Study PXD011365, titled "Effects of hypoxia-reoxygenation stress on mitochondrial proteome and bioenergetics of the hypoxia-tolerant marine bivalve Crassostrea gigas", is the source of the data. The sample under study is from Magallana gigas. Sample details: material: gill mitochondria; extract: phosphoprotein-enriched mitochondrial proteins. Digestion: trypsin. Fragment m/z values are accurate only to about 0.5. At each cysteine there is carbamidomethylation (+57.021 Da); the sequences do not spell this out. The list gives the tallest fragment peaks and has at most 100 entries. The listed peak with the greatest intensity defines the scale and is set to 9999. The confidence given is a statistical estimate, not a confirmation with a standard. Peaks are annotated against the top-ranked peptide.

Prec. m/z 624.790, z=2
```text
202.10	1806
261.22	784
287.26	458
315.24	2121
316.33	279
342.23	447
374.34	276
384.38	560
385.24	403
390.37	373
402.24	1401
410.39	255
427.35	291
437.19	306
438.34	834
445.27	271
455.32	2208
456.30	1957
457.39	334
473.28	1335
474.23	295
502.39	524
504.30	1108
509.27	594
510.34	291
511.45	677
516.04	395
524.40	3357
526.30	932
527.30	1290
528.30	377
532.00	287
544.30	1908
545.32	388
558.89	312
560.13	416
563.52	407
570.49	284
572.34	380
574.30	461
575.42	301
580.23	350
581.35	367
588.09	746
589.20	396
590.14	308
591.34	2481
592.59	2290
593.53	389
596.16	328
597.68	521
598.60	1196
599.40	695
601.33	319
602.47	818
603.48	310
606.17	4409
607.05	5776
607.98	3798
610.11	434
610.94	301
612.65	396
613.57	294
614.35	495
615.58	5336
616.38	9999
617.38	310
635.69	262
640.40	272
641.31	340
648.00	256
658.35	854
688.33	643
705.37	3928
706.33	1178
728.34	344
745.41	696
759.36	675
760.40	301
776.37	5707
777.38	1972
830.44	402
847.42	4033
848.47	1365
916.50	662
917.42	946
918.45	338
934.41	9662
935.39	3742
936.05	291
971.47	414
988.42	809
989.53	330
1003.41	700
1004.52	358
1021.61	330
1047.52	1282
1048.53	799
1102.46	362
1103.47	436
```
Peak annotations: y9 (934.41), y7 (776.37), precursor-H2O++ (615.58), y8 (847.42), y6 (705.37), y9 iso1 (935.39), y10++ (524.40), y5 (591.34), b5-H2O (455.32), b3 (315.24), y7 iso1 (777.38), b6 (544.30), b2 (202.10), b4 (402.24), y8 iso1 (848.47), b5 (473.28), b6-NH3 (527.30), y10 (1047.52), y6 iso1 (706.33), y4 (504.30), y9-NH3 (917.42), b6-H2O (526.30), b7 (658.35), b10 (988.42), y10 iso1 (1048.53), y2 (261.22), b8 (745.41), y7-NH3 (759.36), y9-H2O (916.50), y6-NH3 (688.33), y5-NH3 (574.30), a3 (287.26), b10-NH3 (971.47), y8-NH3 (830.44), b6 iso1 (545.32), b6-NH3 iso1 (528.30), y3 (390.37), b11 (1102.46), b8-NH3 (728.34), b7-NH3 (641.31), y9-NH3 iso1 (918.45), b10 iso1 (989.53), y7-NH3 iso1 (760.40), b5 iso1 (474.23), b7-H2O (640.40), a5 (445.27)
Peptide call: SNISAANSNENK
ID confidence: fairly confident, 90%
Modified residues: none
Chemical formula: C48H81N17O22
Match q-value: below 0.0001
Neutral mass: 1247.565 Da
Residues the ladder does not order: S1-N2